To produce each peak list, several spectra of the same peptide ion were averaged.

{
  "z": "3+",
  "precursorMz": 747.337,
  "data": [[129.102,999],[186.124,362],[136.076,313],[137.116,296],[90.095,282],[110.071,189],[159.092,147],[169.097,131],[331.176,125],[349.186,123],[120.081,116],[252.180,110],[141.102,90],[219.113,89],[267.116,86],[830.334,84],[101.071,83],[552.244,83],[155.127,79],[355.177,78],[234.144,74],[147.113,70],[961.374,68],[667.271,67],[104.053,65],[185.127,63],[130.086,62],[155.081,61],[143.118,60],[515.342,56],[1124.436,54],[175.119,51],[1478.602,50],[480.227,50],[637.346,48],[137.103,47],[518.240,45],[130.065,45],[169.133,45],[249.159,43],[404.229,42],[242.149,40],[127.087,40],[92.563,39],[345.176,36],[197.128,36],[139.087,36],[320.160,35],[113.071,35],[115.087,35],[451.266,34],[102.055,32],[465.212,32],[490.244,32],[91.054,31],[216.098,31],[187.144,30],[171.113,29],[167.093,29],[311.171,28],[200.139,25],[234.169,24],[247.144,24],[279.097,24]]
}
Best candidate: GKYMPGKPAWYMYDSCQSK - 0.99
Modified residues: none; Formula: C101H146N24O28S3; Share of listed intensity explained: 57%; Bond coverage: 12 of 18; From protein: Putative acyl-CoA thioester hydrolase YbhC (ybhC, P46130); Location: 170-188
Interpreted peaks: y_1 (147.113), y_2 (234.144), y_4 (465.212), y_5 (552.244), y_6 (667.271), y_7 (830.334), y_8 (961.374), y_9 (1124.436), y_12 (1478.602), b_2 (186.124), b_3 (349.186), b_4 (480.227), y_1-H2O (129.102), y_1-NH3 (130.086), y_3-NH3 (345.176), b_2-NH3 (169.097), b_3-H2O (331.176), PAW internal (355.177), PGKPA internal (451.266), PAWY internal (518.240), PGKPAW internal (637.346), immonium Q (101.071), immonium M (104.053), immonium Y (136.076), immonium W (159.092)

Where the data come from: The sample derives from Escherichia coli. Fragment ions were generated by HCD.